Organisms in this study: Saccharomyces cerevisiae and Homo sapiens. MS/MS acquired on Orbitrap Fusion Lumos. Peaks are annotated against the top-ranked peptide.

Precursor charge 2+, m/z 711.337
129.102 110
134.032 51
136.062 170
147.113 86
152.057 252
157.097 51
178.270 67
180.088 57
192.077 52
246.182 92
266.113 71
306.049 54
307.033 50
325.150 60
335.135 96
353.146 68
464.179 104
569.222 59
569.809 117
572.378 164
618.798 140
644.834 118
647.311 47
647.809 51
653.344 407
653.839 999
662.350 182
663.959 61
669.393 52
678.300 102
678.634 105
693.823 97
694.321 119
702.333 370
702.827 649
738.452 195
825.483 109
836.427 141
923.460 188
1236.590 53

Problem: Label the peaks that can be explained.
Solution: 147.113 (y1 +K), 246.182 (y2 +V), 572.378 (y5 +PTK), 836.427 (y7 +PS(ph)), 923.460 (y8 +S), 1236.590 (y11 +PSE), 618.798 (y11^2), 647.311 (y12^2 +G), 129.102 (y1-H2O), 738.452 (y7-H3PO4), 825.483 (y8-H3PO4), 569.809 (y11-H3PO4^2), 266.113 (b3-NH3), 353.146 (b4-NH3), 569.222 (b6-NH3), 662.350 (prec-H3PO4^2), 702.333 (prec-H2O^2), 702.827 (prec-NH3^2), 647.809 (y12^2+i)

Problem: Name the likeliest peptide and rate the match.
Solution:
  QGPSESPS(ph)PTKVK | secure, 98%

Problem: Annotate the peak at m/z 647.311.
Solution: m/z 647.311 is assigned as y12^2, that is, the last 12 residues (GPSESPSPTKVK), charge 2+.